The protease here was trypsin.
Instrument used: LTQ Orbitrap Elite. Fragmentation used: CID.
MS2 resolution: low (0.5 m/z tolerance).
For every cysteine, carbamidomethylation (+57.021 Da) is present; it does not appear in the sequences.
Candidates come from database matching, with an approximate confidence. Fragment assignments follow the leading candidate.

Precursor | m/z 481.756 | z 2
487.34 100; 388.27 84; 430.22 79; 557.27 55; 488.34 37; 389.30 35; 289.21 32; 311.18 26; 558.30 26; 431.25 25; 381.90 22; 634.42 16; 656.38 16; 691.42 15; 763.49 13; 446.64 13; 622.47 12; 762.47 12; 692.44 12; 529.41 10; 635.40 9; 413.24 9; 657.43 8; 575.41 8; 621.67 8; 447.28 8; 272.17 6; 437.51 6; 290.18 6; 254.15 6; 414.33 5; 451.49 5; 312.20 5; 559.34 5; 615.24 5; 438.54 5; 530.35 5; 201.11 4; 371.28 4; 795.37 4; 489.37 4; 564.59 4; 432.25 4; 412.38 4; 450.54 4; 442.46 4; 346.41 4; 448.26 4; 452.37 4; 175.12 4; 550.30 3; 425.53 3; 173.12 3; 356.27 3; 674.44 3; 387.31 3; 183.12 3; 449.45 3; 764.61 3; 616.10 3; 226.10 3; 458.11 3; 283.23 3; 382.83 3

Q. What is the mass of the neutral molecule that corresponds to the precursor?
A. 961.497 Da. Working: subtract the proton mass 1.00728 from the m/z, then multiply by 2.

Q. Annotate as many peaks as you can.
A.
a2 173.12
y1 175.12
b2-H2O 183.12
b2 201.11
b3-H2O 254.15
y2 289.21
b4-H2O 311.18
y3-NH3 371.28
y7^2 381.90
y3 388.27
y4 487.34
y4 M+1 488.34
b6-H2O 557.27
b6-H2O M+1 558.30
b6 575.41
y5 634.42
b7-H2O 656.38
b7-H2O M+1 657.43
y6 691.42
y7 762.47

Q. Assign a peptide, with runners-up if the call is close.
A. EAAGFVVNR
Est. probability: 0.99